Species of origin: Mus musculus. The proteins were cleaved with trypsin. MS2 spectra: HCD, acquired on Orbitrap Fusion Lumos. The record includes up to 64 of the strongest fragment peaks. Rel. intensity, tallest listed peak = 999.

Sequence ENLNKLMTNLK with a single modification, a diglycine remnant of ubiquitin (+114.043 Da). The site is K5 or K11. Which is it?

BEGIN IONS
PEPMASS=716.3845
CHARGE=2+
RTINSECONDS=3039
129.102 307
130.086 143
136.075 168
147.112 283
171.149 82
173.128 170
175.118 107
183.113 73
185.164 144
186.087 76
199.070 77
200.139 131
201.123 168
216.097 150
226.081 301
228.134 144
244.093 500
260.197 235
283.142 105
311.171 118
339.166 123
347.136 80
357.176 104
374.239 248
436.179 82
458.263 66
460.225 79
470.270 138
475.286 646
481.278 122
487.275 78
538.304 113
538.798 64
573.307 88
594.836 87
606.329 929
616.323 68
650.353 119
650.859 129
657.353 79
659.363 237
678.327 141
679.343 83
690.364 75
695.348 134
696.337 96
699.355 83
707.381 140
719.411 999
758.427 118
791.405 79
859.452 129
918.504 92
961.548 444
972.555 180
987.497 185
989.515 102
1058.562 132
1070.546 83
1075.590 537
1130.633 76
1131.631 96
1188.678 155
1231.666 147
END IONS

y4 at 475.286, y5 at 606.329 and y6 at 719.411: consistent with K5, not with K11. K5 carries the modification: ENLNK[GG]LMTNLK.

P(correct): 0.99
Peak identities:
147.11,y1
260.20,y2
374.24,y3
475.29,y4
606.33,y5
719.41,y6
961.55,y7
481.28,y7(2+)
1075.59,y8
538.30,y8(2+)
1188.68,y9
594.84,y9(2+)
244.09,b2
357.18,b3
129.10,y1-H2O
130.09,y1-NH3
458.26,y4-NH3
1058.56,y8-NH3
226.08,b2-H2O
339.17,b3-H2O
695.35,b5-H2O
216.10,a2
707.38,prec-H2O(2+)
200.14,internal-NL-CO
228.13,internal-NL
347.14,internal-MTN
460.23,internal-LMTN
470.27,internal-LNK[GG]